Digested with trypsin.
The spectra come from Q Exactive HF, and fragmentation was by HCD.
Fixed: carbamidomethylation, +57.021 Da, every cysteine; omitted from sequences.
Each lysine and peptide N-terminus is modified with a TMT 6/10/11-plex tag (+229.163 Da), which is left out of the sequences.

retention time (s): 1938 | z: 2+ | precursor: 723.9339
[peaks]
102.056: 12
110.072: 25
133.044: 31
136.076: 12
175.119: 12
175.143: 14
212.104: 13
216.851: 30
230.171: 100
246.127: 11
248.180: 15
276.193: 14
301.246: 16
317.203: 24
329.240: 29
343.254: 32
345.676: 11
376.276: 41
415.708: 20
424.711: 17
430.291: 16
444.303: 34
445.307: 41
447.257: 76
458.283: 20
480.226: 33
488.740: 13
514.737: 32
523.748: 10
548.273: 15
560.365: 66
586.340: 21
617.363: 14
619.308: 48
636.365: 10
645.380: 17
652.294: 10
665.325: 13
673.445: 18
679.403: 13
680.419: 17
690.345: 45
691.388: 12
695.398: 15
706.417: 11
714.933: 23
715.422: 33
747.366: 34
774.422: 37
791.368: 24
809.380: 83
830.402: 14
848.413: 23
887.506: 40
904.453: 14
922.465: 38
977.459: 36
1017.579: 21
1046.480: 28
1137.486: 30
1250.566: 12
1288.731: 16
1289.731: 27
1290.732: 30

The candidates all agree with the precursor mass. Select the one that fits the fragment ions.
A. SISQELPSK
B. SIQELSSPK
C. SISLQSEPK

A, namely SISQELPSK.

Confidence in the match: high, 99%
Fragment assignments:
230.171	whole tag
560.365	y3
376.276	y1
887.506	b6
774.422	b5
715.422	parent-NH3²⁺
317.203	b1
714.933	parent-H2O²⁺
1017.579	y7
673.445	y4
645.380	b4
430.291	b2
102.056	imm E